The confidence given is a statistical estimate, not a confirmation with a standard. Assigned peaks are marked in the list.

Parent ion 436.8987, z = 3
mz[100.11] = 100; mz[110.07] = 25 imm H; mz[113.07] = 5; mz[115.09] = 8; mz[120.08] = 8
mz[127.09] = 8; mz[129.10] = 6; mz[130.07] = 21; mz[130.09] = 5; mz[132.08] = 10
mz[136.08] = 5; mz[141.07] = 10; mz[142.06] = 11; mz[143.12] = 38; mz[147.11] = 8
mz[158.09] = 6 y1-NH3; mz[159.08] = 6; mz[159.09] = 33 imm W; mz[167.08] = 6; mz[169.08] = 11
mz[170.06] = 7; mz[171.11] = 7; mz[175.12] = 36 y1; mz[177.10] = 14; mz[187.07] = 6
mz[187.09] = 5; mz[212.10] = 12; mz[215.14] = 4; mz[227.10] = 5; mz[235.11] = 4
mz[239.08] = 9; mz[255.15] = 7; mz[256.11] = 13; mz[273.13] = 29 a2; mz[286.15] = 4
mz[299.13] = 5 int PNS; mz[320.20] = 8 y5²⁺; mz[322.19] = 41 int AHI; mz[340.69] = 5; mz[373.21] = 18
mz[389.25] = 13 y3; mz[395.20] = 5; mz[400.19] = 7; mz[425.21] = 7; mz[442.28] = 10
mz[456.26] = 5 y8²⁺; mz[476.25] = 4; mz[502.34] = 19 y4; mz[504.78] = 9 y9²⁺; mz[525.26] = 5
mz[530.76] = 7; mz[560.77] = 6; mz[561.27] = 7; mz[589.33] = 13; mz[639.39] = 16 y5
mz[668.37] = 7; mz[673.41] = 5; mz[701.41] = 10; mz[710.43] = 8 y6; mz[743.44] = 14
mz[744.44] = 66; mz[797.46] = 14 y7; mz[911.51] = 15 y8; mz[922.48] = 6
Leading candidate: NWPNSAHITLR
Confidence: almost certain
Chemical formula: C58H89N19O16
Intensity explained: 33%
Bond coverage: 8 of 10
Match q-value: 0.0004
Measured neutral mass: 1307.674 Da
Order taken from the database: N1-W2, T9-L10

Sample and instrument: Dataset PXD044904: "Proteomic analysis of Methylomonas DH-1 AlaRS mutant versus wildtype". Sample source (organism): Methylomonas sp. Experimental condition: strain: DH-1; material: cells; medium: nitrate mineral salts medium with 20% methane. The peptides come from proteins digested with trypsin. Fragmentation by HCD; spectra measured on Q Exactive Plus.